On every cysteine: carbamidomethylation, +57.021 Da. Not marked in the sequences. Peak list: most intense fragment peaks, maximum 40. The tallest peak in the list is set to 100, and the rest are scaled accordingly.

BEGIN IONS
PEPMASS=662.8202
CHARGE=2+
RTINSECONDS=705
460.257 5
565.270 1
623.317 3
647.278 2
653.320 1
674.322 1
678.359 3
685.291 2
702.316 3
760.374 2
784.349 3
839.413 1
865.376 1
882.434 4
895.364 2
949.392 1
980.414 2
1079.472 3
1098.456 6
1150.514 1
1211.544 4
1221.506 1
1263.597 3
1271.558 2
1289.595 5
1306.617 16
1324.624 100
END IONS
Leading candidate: IIGQEHYDVAR plus an aluminium ion in place of three protons (+23.958 Da), site not determined
How sure: 90%
Alternatives: none
Measured neutral mass: 1323.626 Da
Matched peaks:
460.257,y4
623.317,y5
674.322,a6
685.291,b6-NH3
702.316,b6
760.374,y6
865.376,b7
895.364,y7-H2O
980.414,b8
1079.472,b9
1098.456,y9
1150.514,b10
1211.544,y10
1324.624,precursor

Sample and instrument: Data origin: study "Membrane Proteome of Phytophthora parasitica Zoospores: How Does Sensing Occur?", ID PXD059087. Organism of origin: Phytophthora nicotianae. Sample conditions: material: zoospore flagella membrane fraction; time: zoospore stage; medium: V8 liquid medium, then 2% water agar for 7 days, zoospores released in water; extract: membrane-enriched (Mem-PER), SDS-PAGE gel band in-gel tryptic digest. Digestion: trypsin. The instrument in this experiment was timsTOF Pro.